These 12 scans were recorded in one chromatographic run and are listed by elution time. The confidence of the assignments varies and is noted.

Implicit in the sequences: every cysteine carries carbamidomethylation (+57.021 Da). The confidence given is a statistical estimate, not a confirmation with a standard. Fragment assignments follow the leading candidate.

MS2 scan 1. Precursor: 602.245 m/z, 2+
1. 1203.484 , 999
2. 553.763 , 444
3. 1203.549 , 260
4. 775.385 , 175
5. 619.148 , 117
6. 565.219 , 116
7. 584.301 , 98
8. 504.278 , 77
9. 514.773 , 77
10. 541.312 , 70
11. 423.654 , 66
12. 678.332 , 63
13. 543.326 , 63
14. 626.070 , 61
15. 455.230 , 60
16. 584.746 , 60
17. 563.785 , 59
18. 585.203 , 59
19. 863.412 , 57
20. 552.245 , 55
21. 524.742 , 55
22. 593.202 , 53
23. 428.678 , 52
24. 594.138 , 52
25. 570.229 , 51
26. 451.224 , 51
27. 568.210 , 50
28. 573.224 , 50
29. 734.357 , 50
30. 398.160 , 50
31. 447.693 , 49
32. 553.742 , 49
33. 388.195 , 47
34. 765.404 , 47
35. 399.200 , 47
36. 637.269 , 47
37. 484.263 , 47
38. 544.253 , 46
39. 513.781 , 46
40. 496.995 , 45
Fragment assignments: 678.332 [y6], 775.385 [y7], 388.195 [y7^2], 1203.484 [precursor]
Top hit: SSSS(+79.97)PTEATEK
Certainty: 25%
Also possible: SS(+79.97)SSPTEATEK, 10%; S(+79.97)SSSPTEATEK, 10%; SSS(+79.97)SPTEATEK, 10%
These differ only in where the modification sits.

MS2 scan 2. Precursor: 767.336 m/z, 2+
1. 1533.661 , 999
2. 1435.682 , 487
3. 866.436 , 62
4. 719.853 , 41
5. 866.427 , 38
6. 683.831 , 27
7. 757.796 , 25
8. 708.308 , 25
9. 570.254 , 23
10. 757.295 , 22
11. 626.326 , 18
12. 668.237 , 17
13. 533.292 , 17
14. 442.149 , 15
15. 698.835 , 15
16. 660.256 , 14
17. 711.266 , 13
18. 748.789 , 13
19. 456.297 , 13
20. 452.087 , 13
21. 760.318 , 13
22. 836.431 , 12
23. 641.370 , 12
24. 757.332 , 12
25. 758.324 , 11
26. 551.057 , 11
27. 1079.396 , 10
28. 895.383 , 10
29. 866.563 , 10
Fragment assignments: 866.436 [y8], 533.292 [y10^2], 626.326 [y12^2], 683.831 [y13^2], 668.237 [b6], 442.149 [b5-H3PO4], 570.254 [b6-H3PO4], 758.324 [precursor-H2O^2], 1533.661 [precursor]
Top hit: S(+79.97)DGEAKPEPSPSPR
Certainty: 90%
Also possible: n/a

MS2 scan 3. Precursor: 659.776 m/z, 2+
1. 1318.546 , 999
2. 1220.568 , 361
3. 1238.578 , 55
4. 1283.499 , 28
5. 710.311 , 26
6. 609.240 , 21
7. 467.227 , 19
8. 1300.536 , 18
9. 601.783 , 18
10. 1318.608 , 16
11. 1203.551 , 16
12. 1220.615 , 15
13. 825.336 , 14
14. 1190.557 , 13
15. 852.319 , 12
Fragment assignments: 467.227 [y3], 710.311 [y5], 825.336 [y6], 609.240 [b5], 852.319 [b7], 1318.546 [precursor]
Top hit: GRS(+79.97)IDQDYER
Certainty: 90%
Also possible: n/a

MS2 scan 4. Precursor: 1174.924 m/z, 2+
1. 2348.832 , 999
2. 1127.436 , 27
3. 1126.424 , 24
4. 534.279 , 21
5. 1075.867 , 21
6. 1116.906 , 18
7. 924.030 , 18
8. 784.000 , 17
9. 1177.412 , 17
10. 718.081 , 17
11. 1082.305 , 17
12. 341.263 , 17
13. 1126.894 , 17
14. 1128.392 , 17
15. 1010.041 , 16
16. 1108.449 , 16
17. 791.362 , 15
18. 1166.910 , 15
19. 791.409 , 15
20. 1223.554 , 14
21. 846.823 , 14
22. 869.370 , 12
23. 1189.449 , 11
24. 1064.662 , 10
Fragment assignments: 534.279 [y4], 791.362 [b7], 1108.449 [b10], 2348.832 [precursor]
Top hit: LSQCSSKDSDS(+79.97)EES(+79.97)DCNIK
Certainty: 40%
Also possible: n/a

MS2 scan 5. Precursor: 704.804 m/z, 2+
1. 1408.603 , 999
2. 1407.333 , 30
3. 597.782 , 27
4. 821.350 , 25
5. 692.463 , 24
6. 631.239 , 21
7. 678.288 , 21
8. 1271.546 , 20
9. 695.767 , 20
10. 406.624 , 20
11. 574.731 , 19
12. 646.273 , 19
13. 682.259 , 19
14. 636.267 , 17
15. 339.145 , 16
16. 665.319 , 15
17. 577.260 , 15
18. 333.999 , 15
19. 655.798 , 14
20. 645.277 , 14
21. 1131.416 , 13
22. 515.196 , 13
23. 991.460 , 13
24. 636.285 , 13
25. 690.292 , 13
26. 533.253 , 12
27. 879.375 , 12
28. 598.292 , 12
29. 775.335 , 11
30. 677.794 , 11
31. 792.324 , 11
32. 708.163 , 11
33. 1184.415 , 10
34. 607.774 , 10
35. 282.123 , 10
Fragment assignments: 645.277 [y5], 607.774 [y12^2], 1271.546 [y13], 636.267 [y13^2], 282.123 [b3], 339.145 [b4], 533.253 [b6], 821.350 [b10], 991.460 [b12], 1408.603 [precursor]
Top hit: HGSGPPSSGGGLY(+79.97)R
Certainty: 90%
Also possible: n/a

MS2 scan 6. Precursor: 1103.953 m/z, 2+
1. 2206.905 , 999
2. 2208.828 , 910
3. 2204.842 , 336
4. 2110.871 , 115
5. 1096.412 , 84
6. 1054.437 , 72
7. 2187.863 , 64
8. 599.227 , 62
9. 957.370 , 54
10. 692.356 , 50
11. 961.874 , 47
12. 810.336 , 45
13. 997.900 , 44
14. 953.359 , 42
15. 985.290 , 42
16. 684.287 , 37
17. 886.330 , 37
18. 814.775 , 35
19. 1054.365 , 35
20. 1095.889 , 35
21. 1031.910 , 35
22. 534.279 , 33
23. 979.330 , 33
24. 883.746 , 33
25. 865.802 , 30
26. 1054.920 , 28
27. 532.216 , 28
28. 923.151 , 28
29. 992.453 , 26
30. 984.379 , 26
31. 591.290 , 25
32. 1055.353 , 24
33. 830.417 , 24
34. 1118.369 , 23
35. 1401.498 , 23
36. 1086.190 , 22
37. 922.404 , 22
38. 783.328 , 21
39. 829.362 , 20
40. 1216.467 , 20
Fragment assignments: 534.279 [y4], 591.290 [y5], 992.453 [y9], 961.874 [y16^2], 599.227 [b5], 957.370 [b8], 1401.498 [b12], 953.359 [y16-NH3^2], 2206.905 [precursor]
Top hit: NVAAY(+79.97)TEQEEADSQGCVQK
Certainty: 90%
Also possible: n/a

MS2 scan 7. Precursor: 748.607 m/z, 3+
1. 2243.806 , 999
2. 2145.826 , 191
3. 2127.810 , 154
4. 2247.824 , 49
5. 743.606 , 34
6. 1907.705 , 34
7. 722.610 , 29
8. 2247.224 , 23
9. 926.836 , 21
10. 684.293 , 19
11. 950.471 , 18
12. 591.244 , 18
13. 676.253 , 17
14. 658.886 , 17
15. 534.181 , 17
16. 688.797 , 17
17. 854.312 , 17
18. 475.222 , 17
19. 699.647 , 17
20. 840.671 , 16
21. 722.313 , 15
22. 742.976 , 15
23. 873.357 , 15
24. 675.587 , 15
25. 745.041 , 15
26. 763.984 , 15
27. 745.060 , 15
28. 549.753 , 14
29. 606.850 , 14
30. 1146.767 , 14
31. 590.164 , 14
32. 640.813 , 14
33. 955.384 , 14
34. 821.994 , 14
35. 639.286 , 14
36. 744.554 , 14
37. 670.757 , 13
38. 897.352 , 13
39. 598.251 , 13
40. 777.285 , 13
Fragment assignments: 549.753 [y9^2], 854.312 [y13^2], 2243.806 [precursor]
Top hit: YGDGGSS(+79.97)FQS(+79.97)TTGHCVHMR
Certainty: 40%
Also possible: n/a

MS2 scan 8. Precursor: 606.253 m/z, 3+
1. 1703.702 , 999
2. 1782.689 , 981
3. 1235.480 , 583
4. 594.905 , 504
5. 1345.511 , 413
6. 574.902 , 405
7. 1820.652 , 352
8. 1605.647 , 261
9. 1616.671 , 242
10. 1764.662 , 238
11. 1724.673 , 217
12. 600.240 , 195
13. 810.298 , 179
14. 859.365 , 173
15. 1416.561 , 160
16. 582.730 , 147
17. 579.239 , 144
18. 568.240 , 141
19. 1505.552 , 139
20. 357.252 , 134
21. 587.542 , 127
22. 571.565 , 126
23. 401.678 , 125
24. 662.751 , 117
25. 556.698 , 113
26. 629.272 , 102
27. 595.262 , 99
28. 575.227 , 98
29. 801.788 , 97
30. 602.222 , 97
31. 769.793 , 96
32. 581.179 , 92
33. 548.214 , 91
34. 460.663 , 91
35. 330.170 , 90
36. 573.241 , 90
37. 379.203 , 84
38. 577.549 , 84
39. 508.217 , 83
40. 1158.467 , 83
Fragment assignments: 379.203 [y3], 582.730 [y8^2], 1235.480 [y9], 1605.647 [y13], 568.240 [y14^3], 1416.561 [y11-H2O], 600.240 [precursor-H2O^3]
Top hit: NPGNQAAY(+79.97)EHFETMK
Certainty: 90%
Also possible: n/a

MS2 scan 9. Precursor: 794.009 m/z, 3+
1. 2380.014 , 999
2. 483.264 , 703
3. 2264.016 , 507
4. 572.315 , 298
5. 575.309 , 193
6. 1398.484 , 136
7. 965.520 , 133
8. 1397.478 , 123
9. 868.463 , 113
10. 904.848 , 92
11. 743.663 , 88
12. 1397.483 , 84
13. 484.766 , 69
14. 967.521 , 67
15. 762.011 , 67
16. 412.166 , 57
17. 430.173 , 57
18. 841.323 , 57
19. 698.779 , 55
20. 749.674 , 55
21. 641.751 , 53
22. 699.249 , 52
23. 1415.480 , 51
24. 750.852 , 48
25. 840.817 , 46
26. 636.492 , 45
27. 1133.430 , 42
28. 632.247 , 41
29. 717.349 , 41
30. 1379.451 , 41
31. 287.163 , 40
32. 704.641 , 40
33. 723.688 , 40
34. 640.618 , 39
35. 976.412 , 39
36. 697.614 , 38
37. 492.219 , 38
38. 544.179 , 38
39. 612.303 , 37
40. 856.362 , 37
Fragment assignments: 572.315 [y6], 868.463 [y9], 965.520 [y10], 483.264 [y10^2], 575.309 [y12^2], 750.852 [y15^2], 430.173 [b3], 1415.480 [b12], 840.817 [b15^2], 904.848 [b16^2], 412.166 [b3-H2O], 1133.430 [b10-H3PO4], 1397.483 [b12-H2O], 699.249 [b12-H2O^2], 2380.014 [precursor], 841.323 [b15^2+i], 1398.484 [b12-H2O+i]
Top hit: EHYPVSS(+79.97)PSS(+79.97)PSPPAQPGGVSR
Certainty: 45%
Also possible: EHYPVS(+79.97)SPSS(+79.97)PSPPAQPGGVSR, 20%; EHYPVSS(+79.97)PS(+79.97)SPSPPAQPGGVSR, 10%; EHYPVS(+79.97)SPS(+79.97)SPSPPAQPGGVSR, 5%
These differ only in where the modification sits.

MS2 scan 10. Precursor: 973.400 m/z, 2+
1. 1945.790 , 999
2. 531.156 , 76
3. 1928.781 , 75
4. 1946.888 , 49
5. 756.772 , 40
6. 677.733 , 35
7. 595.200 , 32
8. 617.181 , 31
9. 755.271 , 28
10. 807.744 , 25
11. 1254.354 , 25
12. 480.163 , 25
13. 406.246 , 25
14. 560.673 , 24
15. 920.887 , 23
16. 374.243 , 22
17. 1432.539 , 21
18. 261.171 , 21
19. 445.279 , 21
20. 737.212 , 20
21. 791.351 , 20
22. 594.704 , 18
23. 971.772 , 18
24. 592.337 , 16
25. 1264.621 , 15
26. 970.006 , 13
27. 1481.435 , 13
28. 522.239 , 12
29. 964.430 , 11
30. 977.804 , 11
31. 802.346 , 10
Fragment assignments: 374.243 [y3], 445.279 [y4], 592.337 [y5], 802.346 [y13^2], 480.163 [b3], 677.733 [b10^2], 1945.790 [precursor]
Top hit: VY(+79.97)HNQY(+79.97)STNSFALNK
Certainty: 60%
Also possible: VY(+79.97)HNQYS(+79.97)TNSFALNK, 10%; VY(+79.97)HNQYSTNS(+79.97)FALNK, 10%; VY(+79.97)HNQYST(+79.97)NSFALNK, 5%
These differ only in where the modification sits.

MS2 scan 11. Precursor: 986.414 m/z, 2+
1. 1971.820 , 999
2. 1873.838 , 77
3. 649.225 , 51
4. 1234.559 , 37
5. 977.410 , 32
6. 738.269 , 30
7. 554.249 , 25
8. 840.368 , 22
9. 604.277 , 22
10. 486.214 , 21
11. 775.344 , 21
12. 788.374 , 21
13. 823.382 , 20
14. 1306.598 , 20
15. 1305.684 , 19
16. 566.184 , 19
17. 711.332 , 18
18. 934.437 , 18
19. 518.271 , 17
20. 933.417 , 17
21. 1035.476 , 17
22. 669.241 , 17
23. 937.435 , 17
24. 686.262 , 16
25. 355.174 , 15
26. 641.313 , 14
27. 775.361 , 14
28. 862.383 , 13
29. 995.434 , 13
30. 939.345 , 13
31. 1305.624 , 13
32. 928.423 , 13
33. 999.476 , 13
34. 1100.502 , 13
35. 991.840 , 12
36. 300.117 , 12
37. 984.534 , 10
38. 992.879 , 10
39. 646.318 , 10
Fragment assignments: 646.318 [y5], 775.361 [y6], 862.383 [y7], 933.417 [y8], 1234.559 [y11], 566.184 [b5], 738.269 [b7], 300.117 [b3-H3PO4], 649.225 [b6-H2O], 711.332 [b8-H3PO4], 840.368 [b9-H3PO4], 937.435 [precursor-H3PO4^2], 977.410 [precursor-H2O^2], 1971.820 [precursor]
Top hit: TES(+79.97)PATAAETASEELDNR
Certainty: 85%
Also possible: T(+79.97)ESPATAAETASEELDNR, 10%
These differ only in where the modification sits.

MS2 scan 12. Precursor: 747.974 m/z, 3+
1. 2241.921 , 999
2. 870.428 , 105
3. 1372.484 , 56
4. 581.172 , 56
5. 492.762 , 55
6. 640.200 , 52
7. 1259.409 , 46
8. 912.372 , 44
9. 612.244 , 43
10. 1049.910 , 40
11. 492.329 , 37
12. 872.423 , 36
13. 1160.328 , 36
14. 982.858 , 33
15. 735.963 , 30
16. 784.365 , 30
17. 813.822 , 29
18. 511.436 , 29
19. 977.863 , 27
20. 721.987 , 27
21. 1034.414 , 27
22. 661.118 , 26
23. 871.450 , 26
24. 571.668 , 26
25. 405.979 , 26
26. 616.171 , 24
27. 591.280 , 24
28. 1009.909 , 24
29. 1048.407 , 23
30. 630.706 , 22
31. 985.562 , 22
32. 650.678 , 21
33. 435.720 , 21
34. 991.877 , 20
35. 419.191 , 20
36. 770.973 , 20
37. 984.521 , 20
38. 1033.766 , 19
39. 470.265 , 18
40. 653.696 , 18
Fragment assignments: 870.428 [y7], 435.720 [y7^2], 1160.328 [b8], 1259.409 [b9], 1372.484 [b10], 991.877 [b15^2], 1048.407 [b16^2], 912.372 [y14-H2O^2], 1034.414 [y16-H2O^2], 571.668 [b8-H2O^2], 982.858 [b15-H2O^2], 2241.921 [precursor]
Top hit: REDESY(+79.97)GY(+79.97)VLPNHMMLK
Certainty: 85%
Also possible: n/a

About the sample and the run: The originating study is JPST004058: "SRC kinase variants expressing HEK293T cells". The sample comes from Homo sapiens. Sample details: strain: HEK293T; material: cell lysate; extract: TiO2 phosphopeptide enrichment. Cleaved with trypsin.